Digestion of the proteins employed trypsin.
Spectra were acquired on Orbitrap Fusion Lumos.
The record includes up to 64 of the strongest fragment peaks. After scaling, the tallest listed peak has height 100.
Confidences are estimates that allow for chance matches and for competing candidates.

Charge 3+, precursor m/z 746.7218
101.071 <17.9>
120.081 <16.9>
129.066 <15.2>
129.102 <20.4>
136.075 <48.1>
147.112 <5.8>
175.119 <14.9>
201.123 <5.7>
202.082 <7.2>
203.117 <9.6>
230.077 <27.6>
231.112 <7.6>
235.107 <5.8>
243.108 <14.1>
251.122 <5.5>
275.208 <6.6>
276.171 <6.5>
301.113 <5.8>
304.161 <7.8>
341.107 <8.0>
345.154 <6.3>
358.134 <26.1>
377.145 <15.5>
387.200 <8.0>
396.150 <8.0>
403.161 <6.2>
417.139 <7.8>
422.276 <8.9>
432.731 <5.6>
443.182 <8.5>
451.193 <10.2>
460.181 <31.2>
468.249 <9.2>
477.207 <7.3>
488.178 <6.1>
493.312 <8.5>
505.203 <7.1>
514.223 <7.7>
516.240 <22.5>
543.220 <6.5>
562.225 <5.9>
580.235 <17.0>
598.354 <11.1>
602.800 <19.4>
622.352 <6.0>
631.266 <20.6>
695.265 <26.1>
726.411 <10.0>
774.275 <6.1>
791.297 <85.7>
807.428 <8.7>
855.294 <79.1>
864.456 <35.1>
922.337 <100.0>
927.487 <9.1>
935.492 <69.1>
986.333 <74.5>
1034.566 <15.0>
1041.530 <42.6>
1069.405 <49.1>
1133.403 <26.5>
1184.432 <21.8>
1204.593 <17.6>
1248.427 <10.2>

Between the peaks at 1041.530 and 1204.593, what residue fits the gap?
The distance between the peaks is 163.063, which fits the residue mass of tyrosine (Y), 163.063.

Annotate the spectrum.
- 935.492: y9
- 136.075: imm. Y
- 1041.530: b10
- 864.456: y8
- 129.102: y1-H2O
- 602.800: b11++
- 101.071: imm. Q
- 1204.593: b11
- 120.081: imm. F
- 1034.566: y10
- 243.108: int GGQ
- 598.354: b5
- 726.411: b6
- 468.249: y9++
- 927.487: b9
- 422.276: y3
- 807.428: y7
- 493.312: y4
- 202.082: int SGG
- 275.208: y2
- 622.352: y5
- 147.112: y1
- 432.731: y8++

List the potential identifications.
KLDQIQSGGNYVAGGQEAFKK
Probability: 99%

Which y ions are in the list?
y1, y2, y3, y4, y5, y7, y8, y9 and y10.